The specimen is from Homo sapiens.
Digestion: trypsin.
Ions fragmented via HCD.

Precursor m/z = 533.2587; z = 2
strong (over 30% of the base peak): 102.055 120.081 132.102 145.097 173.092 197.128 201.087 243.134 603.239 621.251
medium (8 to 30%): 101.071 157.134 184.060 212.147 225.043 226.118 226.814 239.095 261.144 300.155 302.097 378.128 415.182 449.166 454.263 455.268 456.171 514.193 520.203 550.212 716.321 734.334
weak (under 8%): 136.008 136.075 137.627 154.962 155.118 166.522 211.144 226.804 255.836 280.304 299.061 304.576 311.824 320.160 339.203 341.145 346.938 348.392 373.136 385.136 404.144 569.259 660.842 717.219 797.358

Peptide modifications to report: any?
No, there is none to report.

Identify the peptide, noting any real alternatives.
{"TAFDDAIAEL": "99%"}

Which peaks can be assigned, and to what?
102.055 imm(E), 120.081 imm(F), 132.102 y1, 145.097 a2, 173.092 b2, 201.087 int(AE), 243.134 y2-H2O, 261.144 y2, 300.155 int(DAI), 302.097 int(DDA), 320.160 b3, 378.128 int(FDD), 415.182 int(DDAI), 449.166 int(AFDD), 550.212 b5, 603.239 b6-H2O, 621.251 b6, 716.321 b7-H2O, 734.334 b7

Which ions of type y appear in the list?
y1 and y2.

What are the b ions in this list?
b2, b3, b5, b6 and b7.

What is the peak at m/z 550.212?
m/z: 550.212 | Ion: b5 | Description: the first 5 residues (TAFDD), charge 1+

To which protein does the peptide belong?
14-3-3 protein gamma (YWHAG, P61981), residues 199 to 208.